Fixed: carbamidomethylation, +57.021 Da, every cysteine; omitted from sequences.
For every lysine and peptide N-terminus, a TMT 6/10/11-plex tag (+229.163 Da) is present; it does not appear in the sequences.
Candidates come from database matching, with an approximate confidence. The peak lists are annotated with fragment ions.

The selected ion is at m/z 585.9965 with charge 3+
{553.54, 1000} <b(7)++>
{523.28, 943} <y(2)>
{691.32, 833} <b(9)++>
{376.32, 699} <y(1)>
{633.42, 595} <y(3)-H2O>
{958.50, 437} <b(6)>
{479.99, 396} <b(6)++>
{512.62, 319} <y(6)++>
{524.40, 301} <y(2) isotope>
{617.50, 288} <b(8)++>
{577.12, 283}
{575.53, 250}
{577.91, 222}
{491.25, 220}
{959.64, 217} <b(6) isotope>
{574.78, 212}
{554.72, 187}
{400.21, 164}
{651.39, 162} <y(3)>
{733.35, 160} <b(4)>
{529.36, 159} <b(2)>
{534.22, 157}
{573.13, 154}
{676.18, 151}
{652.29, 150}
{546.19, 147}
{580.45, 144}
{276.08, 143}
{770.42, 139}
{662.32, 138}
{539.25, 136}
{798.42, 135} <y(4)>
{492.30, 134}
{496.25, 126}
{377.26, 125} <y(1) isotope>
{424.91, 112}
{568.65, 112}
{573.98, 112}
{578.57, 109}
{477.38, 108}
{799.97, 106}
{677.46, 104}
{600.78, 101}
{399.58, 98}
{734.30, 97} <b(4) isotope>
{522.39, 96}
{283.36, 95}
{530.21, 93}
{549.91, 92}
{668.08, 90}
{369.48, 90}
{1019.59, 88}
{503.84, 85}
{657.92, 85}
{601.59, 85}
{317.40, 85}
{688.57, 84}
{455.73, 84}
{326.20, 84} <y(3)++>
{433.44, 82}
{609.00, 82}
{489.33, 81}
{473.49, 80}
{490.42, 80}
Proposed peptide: LWM[Oxidation]GPQFQFK
Match confidence: 99%
PTMs: oxidation on M3 | Calculated monoisotopic mass: 1754.9584 Da | Precursor error: +5.3 ppm | Matched intensity: 55% | Backbone bonds with an ion: 6 of 9 | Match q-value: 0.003 | Protein match: BCAS3 microtubule associated cell migration factor (BCAS3, Q9H6U6) | Residues: 738-747 | Species: Homo sapiens | Order not fixed by the main ion series: L1-W2, M3-G4, P5-Q6

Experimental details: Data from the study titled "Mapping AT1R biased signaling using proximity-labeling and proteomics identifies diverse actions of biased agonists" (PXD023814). The sample derives from Homo sapiens. Recorded for this sample: material: cells (streptavidin-enriched proximity-labeled proteins); genotype: doxycycline-inducible AT1R-APEX overexpression; extract: biotin-streptavidin enrichment; method: TMT multiplexed labeling, Orbitrap. Proteins were digested with trypsin. The experiment used CID for fragmentation. Fragment m/z values are accurate only to about 0.5.